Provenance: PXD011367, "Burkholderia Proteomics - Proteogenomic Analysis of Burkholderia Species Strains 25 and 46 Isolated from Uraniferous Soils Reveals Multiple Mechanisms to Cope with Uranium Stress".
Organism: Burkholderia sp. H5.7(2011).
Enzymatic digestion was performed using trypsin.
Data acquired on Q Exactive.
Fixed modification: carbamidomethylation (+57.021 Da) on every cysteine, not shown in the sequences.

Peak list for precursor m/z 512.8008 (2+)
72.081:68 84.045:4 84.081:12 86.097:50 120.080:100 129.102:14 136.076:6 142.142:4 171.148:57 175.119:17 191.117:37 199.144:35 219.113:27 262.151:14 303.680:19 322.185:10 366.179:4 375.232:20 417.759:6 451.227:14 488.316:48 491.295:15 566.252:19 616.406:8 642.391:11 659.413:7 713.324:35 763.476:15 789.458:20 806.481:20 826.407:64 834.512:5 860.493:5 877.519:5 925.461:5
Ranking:
* FAFK[Carbamyl]ILSR	90%
Formula: C49H77N13O11; Calculated monoisotopic mass: 1023.5866 Da; Precursor mass error: +0.5 ppm; Bonds covered: 7 of 7; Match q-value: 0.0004; Order not shown by the fragments: none
Peak annotations: {"imm. L/I": 86.097, "imm. F": 120.080, "y1": 175.119, "a2": 191.117, "b2": 219.113, "y2": 262.151, "b3": 366.179, "y3": 375.232, "y4": 488.316, "y5-NH3": 642.391, "y5": 659.413, "y6-NH3": 789.458, "y6": 806.481, "y7-NH3": 860.493, "y7": 877.519}